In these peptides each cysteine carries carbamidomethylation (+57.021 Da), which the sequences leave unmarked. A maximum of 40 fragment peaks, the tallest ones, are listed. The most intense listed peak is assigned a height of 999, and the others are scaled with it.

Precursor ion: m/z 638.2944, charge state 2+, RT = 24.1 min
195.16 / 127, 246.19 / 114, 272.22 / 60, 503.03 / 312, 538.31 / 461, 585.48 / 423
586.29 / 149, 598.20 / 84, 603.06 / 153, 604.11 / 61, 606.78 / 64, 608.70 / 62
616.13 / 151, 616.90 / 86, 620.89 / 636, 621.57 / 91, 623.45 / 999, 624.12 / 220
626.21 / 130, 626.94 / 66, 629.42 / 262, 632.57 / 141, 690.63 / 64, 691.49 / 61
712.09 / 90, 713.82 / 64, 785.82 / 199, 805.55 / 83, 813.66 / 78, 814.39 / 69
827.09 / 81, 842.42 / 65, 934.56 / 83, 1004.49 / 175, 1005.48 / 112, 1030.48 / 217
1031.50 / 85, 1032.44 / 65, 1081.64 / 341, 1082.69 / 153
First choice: GHFEDSIEDVK (99%)
Mods: none
Formula: C55H82N14O21
Calculated monoisotopic mass: 1274.5779 Da
Precursor error: -2.9 ppm
Matched intensity: 21%
Bond coverage: 4 of 10
Precursor neutral mass: 1274.574 Da
Order taken from the database: G1-H2, D5-D9, V10-K11
Assigned peaks: 195.16 [b2], 246.19 [y2], 629.42 [precursor-H2O++], 805.55 [y7], 934.56 [y8], 1030.48 [b9], 1031.50 [b9 M+1], 1081.64 [y9], 1082.69 [y9 M+1]

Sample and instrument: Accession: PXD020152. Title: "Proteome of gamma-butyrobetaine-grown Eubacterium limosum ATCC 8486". Taxon: Eubacterium limosum. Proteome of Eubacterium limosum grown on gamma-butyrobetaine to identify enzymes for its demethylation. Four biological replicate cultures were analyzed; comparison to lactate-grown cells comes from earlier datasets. The proteins underwent trypsin digestion. The measurements were made on Orbitrap Fusion. Fragments were measured at unit resolution, so match them within 0.5 m/z.